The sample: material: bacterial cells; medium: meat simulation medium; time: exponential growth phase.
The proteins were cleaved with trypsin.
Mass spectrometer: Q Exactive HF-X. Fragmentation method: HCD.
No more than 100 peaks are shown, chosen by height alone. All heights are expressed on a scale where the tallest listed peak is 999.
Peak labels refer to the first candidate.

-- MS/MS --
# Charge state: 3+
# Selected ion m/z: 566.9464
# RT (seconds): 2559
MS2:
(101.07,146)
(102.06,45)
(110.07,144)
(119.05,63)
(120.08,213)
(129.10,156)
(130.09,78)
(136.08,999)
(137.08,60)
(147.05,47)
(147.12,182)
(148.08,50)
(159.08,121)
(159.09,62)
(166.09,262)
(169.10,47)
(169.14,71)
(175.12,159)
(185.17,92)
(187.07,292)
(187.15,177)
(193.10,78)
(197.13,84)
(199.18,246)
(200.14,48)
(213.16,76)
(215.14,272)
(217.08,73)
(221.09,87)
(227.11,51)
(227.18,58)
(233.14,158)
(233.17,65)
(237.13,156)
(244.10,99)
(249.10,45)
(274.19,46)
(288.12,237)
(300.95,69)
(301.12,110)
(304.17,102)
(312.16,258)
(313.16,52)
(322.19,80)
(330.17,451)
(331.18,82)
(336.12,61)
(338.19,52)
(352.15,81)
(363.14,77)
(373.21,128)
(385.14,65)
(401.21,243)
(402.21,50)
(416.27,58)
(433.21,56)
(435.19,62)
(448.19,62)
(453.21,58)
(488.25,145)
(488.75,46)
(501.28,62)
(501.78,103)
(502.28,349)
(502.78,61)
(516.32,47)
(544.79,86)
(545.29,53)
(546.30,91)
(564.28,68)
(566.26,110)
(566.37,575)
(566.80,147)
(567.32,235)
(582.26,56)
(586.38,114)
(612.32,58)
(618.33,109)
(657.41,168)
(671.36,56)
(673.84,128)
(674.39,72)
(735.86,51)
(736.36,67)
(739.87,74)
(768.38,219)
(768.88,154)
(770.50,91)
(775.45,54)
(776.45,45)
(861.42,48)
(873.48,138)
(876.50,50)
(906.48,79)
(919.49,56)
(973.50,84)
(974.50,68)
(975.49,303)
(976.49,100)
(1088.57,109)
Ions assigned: imm Q at 101.07; imm E at 102.06; imm F at 120.08; imm Y at 136.08; imm Y iso1 at 137.08; y1 at 175.12; a2 at 193.10; b2 at 221.09; int(GDQ) at 301.12; y2 at 304.17; b3 at 336.12; y3 at 433.21; int(GDQF) at 448.19; y8++ at 488.25; y8++ iso1 at 488.75; y9++ at 544.79; y9++ iso1 at 545.29; y4 at 546.30; y10++ at 618.33; y11-NH3++ at 673.84; y5 at 674.39; y12++ at 739.87; y13++ at 768.38; y13++ iso1 at 768.88; y8 at 975.49; y8 iso1 at 976.49; y9 at 1088.57
Plausible peptides:
1. YGDQFIGEDKLEER (0.99)
Modifications: none | Calculated mass: 1697.7897 Da | Precursor mass error: +16.3 ppm | Share of listed intensity explained: 31% | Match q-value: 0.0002 | From protein: Arginine--tRNA ligase (argS, A0A2X0RJB0) | Location: 218-231 | Organism: Brochothrix thermosphacta | Measured neutral mass: 1697.817 Da | Order not shown by the fragments: G7-D9
Likely co-fragmented peptide: M[+15.9949]SQLAGIIQR (2+), giving b3 at 363.14; y3 at 416.27; y5 at 586.38; y6 at 657.41; y7 at 770.50